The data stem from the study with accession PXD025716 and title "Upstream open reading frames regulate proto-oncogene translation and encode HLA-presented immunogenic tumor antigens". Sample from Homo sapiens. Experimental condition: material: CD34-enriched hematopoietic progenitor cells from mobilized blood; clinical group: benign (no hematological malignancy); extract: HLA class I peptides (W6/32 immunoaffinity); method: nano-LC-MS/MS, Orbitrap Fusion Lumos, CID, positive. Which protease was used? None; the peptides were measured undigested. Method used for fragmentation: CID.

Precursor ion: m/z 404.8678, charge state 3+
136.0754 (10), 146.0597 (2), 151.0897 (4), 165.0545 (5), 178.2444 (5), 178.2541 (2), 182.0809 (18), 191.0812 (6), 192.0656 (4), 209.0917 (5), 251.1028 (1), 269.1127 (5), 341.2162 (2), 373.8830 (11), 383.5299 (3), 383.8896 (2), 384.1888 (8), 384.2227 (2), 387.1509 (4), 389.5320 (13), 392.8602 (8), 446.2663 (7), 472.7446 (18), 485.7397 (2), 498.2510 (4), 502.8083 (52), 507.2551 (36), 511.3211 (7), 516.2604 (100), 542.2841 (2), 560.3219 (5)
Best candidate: KTFSEHLTSY [0.60]
Observed mass: 1211.582 Da
Matched peaks:
  136.0754 imm. Y
  182.0809 y1
  251.1028 y2-H2O
  269.1127 y2
  472.7446 b8 2+
  507.2551 b9-H2O 2+
  516.2604 b9 2+